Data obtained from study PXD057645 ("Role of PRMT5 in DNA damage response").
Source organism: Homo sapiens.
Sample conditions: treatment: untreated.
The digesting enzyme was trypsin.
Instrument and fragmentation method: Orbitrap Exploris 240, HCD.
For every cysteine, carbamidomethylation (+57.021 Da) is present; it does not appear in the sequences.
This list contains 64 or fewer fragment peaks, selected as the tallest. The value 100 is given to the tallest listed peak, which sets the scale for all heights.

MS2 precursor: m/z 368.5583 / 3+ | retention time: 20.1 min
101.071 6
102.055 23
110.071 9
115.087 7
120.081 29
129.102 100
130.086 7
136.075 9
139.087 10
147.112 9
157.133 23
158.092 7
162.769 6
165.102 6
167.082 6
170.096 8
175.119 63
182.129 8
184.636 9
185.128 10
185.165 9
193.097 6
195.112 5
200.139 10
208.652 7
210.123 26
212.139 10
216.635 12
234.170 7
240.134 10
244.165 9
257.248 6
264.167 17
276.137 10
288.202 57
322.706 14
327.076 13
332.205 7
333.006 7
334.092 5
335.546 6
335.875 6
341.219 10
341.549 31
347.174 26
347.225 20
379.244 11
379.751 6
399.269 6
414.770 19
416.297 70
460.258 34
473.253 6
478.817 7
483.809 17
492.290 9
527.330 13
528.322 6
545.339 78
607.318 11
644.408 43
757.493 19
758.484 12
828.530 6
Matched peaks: 102.06 imm E, 157.13 AI-CO internal, 158.09 y1-NH3, 175.12 y1, 185.13 AI internal, 200.14 y3-NH3++, 208.65 y3++, 212.14 b2-CH4SO, 264.17 y4-H2O++, 276.14 b2, 288.20 y2, 322.71 y5++, 347.17 b3, 347.23 parent-CH4SO+++, 399.27 y3-NH3, 414.77 y7++, 416.30 y3, 460.26 b4, 478.82 y8++, 527.33 y4-H2O, 545.34 y4, 644.41 y5, 757.49 y6, 828.53 y7
Best candidate: M(ox)KAIVEKLR - almost certain, 99%
Modified residues: oxidation on M1 | Chemical formula: C48H90N14O13S | Monoisotopic mass: 1102.6533 Da | Share of listed intensity explained: 55% | Bond coverage: 8 of 8 | Species: Homo sapiens | Neutral mass: 1102.653 Da